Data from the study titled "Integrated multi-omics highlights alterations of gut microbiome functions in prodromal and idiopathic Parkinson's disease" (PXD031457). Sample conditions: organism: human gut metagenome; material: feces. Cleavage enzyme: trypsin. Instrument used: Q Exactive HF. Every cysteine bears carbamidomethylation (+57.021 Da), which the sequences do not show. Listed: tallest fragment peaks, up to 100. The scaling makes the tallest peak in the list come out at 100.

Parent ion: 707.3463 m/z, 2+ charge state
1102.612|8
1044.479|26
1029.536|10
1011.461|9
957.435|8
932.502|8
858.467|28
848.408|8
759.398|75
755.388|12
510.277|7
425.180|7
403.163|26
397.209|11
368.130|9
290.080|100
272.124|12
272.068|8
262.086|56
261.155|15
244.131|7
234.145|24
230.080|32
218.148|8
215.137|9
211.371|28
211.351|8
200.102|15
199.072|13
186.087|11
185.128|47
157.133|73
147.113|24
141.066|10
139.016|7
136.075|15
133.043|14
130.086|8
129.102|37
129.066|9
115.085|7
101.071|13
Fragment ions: 101.071 Imm-Q | 129.102 y(1)-18 | 130.086 y(1)-17 | 136.075 Imm-Y | 147.113 y(1) | 157.133 a(2) | 185.128 b(2) | 234.145 y(2) | 397.209 y(3) | 755.388 y(7) | 957.435 y(9) | 1044.479 y(10)
Proposed sequence: ALGQSSDSSALYSK (confident, 99%)
Modified residues: none
Elemental formula: C59H96N16O24
Precursor error: -0.2 ppm
Explained intensity: 35%
Backbone bonds with an ion: 7 of 13
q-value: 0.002
Residues the ladder does not order: A1-L2, G3-Q4, S6-D7, S8-L11